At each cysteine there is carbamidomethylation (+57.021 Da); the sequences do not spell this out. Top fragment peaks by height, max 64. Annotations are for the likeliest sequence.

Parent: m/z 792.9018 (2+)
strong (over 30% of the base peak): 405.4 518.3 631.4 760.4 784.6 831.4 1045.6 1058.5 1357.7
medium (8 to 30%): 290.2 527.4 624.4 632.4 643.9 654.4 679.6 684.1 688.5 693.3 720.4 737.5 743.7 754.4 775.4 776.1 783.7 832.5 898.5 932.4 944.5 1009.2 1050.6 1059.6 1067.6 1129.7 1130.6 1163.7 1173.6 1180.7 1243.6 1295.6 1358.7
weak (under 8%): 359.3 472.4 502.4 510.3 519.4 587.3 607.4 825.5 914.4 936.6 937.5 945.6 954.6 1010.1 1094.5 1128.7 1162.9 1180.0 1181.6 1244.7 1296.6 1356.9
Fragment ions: 831.4 [y7], 1058.5 [y9], 1357.7 [y12], 631.4 [y5], 760.4 [y6], 518.3 [y4], 405.4 [y3], 832.5 [y7 M+1], 1358.7 [y12 M+1], 737.5 [b7-NH3], 754.4 [b7], 1059.6 [y9 M+1], 944.5 [y8], 290.2 [y2], 1129.7 [y10], 1243.6 [y11], 743.7 [y13++], 1180.7 [b11], 1295.6 [b12], 527.4 [b5], 679.6 [y12++], 1067.6 [b10], 1163.7 [b11-NH3], 1050.6 [b10-NH3], 1130.6 [y10 M+1], 632.4 [y5 M+1], 624.4 [b6-NH3], 937.5 [b9-NH3], 1181.6 [b11 M+1], 954.6 [b9], 510.3 [b5-NH3], 945.6 [y8 M+1], 1244.7 [y11 M+1], 825.5 [b8], 1296.6 [b12 M+1], 519.4 [y4 M+1]
Candidate: VQNNANIAELIDDR - secure, 99%
Calculated monoisotopic mass: 1583.7903 Da
Error: -0.8 ppm
Backbone bonds with an ion: 12 of 13
Source protein: DNA-directed RNA polymerase subunit beta' (rpoC2, B1XHW1)
Position in protein: 577-590
Observed mass: 1583.789 Da
Residues whose order the peaks leave open: D13-R14

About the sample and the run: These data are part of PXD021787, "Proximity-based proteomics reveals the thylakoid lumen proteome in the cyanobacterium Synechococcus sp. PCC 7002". Species listed for the study: Synechococcus sp. and Picosynechococcus sp. PCC 7002. The sample: strain: PCC 7002; material: cells; medium: A+ medium, 37 °C, continuous light; treatment: biotin-phenol 2.5 mM 30 min then H2O2 10 mM 1 min (APEX2 labelling); extract: streptavidin enrichment of biotinylated proteins, on-bead trypsin digest. enzyme=trypsin. Run on Q Exactive HF-X. MS2 resolution: low (0.5 m/z tolerance).